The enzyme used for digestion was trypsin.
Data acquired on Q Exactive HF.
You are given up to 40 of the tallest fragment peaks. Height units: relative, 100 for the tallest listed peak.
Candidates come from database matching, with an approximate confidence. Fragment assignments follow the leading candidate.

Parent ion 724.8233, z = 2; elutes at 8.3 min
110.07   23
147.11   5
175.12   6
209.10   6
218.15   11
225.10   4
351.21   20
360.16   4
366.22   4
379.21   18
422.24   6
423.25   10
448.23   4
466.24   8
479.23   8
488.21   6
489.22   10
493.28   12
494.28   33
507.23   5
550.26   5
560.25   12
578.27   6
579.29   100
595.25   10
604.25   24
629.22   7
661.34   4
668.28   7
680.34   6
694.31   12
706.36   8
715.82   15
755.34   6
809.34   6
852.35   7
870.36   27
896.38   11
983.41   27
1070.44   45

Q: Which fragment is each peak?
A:
579.29 → y5
1070.44 → y10
983.41 → y9
870.36 → b9
604.25 → y11²⁺
110.07 → imm(H)
351.21 → a4
379.21 → b4
715.82 → parent-H2O²⁺
694.31 → y6
896.38 → y8
595.25 → y11-H2O²⁺
466.24 → b5
852.35 → b9-H2O
668.28 → y13²⁺
209.10 → internal AH
755.34 → b8
175.12 → y1
809.34 → y7
225.10 → internal HS

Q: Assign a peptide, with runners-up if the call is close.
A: LGAHSSSDDPSGYR 0.99

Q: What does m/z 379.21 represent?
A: What appears at m/z 379.21 is b4, namely the first 4 residues (LGAH), charge 1+.

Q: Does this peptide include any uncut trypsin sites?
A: Zero missed sites.

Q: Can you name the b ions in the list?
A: b4, b5, b8 and b9.

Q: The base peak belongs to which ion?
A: The peak at m/z 579.29 is y5: the last 5 residues (PSGYR), charge 1+.